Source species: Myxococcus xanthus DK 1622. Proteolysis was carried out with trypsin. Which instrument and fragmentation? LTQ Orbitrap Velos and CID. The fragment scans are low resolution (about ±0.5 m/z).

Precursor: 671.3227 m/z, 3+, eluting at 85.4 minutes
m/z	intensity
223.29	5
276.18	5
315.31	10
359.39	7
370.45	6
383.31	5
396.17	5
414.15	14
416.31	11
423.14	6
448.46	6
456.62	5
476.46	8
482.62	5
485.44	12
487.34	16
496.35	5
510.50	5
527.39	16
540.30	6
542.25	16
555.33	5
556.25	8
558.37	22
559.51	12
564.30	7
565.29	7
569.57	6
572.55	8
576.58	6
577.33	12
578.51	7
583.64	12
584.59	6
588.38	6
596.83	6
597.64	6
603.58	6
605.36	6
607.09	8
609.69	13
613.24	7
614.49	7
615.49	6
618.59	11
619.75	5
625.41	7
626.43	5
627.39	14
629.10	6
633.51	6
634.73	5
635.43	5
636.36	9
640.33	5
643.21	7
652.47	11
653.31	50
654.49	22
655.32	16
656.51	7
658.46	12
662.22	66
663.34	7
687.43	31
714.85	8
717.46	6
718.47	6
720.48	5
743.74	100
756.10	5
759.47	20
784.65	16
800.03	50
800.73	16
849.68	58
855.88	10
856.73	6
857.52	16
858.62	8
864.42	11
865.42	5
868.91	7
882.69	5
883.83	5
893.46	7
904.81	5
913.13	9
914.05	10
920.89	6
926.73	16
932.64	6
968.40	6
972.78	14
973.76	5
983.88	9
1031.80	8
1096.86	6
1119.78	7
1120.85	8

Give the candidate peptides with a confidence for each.
1. DAQVLGLSTDSEFVHHAW, 99%

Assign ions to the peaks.
276.18 y2, 315.31 b3, 414.15 b4, 527.39 b5, 609.69 y16^3, 658.46 y11^2, 714.85 y12^2, 743.74 y13^2, 784.65 b8, 800.03 y14^2, 800.73 b15^2, 849.68 y15^2

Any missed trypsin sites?
Missed cleavages: none.

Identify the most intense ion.
The ion at m/z 743.74 is y13^2, corresponding to the last 13 residues (GLSTDSEFVHHAW), charge 2+.